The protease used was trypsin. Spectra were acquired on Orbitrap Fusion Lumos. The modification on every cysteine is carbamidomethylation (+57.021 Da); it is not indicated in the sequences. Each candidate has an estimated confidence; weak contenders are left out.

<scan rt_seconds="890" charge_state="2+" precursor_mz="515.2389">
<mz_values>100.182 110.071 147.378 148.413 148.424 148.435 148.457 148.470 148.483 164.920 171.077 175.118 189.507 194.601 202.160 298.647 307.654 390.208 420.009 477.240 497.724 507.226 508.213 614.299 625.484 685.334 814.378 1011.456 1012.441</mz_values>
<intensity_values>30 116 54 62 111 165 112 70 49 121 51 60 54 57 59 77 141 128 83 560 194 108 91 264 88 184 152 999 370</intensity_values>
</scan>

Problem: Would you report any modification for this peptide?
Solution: Negative.

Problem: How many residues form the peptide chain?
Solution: Its length is 10 residues.

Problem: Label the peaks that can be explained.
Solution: 175.118 [y1 +R]; 390.208 [y4 +AGS]; 477.240 [y5 +S]; 614.299 [y6 +H]; 307.654 [y6^2]; 685.334 [y7 +A]; 814.378 [y8 +E]; 298.647 [y6-H2O^2]; 110.071 [immonium H]

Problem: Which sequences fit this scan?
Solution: {"QSEAHSAGSR": 0.99}